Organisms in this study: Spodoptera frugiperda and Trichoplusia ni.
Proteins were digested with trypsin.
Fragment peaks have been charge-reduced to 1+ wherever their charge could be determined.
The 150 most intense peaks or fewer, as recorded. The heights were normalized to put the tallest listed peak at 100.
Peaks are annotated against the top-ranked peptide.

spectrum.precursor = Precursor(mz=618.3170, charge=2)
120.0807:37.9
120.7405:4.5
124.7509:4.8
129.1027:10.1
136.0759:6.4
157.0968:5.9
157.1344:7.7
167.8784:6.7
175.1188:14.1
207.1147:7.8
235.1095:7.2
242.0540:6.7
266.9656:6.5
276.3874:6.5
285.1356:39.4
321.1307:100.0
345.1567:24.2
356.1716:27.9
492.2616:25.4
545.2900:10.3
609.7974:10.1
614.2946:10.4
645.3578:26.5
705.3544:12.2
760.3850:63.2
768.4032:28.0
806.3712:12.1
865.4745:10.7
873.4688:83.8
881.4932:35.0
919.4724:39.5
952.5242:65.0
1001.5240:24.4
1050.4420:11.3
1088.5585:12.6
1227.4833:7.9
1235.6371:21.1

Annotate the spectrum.
y1	175.1188
y5	645.3578
y6	760.3850
y7	873.4688
y8	1001.5240
y9	1088.5585
b2	235.1095
y8-H2O^2+	492.2616
b3-H2O	345.1567
a2	207.1147
imm(F)	120.0807

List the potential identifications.
FSQIDEVIER (very high, 99%)